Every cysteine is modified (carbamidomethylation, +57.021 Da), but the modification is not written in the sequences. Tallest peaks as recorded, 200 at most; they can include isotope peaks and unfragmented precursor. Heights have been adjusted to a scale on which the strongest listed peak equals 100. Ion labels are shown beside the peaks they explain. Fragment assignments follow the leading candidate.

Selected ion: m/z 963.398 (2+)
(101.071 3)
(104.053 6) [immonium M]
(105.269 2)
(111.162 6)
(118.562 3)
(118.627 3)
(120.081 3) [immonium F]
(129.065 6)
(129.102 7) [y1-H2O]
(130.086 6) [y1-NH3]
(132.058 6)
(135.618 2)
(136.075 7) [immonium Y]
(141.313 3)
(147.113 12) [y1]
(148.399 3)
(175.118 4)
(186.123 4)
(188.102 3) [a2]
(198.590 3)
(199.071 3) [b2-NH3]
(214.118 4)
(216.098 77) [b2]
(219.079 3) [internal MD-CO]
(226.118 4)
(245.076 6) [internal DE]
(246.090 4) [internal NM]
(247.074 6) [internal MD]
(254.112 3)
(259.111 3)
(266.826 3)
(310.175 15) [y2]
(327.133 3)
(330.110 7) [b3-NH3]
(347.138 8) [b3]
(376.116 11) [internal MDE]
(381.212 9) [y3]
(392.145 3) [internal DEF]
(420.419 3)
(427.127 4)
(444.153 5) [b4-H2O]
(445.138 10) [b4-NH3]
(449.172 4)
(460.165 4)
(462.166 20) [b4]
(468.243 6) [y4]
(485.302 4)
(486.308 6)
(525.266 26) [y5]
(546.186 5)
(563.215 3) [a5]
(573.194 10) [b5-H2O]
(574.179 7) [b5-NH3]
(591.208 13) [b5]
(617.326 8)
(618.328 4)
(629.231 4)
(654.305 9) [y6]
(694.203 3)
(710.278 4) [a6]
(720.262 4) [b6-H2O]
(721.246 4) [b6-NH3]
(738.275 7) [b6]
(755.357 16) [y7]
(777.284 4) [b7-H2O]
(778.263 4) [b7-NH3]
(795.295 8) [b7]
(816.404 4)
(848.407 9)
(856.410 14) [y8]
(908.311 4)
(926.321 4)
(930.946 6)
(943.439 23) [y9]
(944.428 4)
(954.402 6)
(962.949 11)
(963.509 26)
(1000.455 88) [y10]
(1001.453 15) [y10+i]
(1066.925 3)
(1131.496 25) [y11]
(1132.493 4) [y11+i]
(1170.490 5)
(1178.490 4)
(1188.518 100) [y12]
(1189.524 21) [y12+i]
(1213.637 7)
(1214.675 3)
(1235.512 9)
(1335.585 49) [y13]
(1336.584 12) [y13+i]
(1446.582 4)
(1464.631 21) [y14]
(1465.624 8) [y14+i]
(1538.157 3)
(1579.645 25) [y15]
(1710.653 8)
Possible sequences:
#1 TNMDEFGMGSTTEGSAYK [99%]
Formula: C79H120N20O32S2 | Monoisotopic mass: 1924.7819 Da | Explained intensity: 76% | Bonds covered: 16 of 17 | Taxon: Marchantia polymorpha | Precursor neutral mass: 1924.781 Da | Order not shown by the fragments: T1-N2

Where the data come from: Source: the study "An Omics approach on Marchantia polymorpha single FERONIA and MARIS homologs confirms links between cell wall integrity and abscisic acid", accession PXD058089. The specimen is from Marchantia polymorpha. Sample conditions: run type: fraction series; material: thallus with rhizoids; pooled conditions: Tak-1, Tak-2, Mpfer-1, Mpmri-1; extract: strong cation exchange fractionation; fraction: SCX fraction 5. The peptides result from digestion with trypsin. Instrument = Q Exactive Plus; fragmentation = HCD.